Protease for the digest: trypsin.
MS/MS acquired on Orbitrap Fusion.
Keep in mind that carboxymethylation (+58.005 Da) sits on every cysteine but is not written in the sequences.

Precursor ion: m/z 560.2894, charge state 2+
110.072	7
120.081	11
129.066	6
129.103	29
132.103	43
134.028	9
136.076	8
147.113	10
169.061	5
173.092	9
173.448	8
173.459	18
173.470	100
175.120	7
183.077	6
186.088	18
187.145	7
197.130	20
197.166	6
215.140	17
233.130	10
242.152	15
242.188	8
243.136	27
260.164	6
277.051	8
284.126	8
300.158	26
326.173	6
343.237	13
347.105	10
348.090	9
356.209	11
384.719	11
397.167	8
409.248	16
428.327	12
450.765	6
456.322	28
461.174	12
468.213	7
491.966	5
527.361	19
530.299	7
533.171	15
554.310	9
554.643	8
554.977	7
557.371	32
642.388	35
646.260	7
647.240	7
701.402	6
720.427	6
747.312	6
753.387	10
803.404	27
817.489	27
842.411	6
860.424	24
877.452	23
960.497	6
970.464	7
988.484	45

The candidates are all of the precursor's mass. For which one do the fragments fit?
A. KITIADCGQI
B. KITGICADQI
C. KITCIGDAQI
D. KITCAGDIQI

The answer is KITIADCGQI, option A.

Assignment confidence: 99%
Peaks accounted for: y1 132.103, y2-H2O 242.152, b2 242.188, y2-NH3 243.136, y2 260.164, y3-NH3 300.158, b3 343.237, internal CGQ 347.105, internal ADC 348.090, a4 428.327, b4 456.322, y4-NH3 461.174, b5 527.361, b6 642.388, y6-H2O 646.260, y6-NH3 647.240, b7 803.404, b8-H2O 842.411, b8 860.424, b9-H2O 970.464, b9 988.484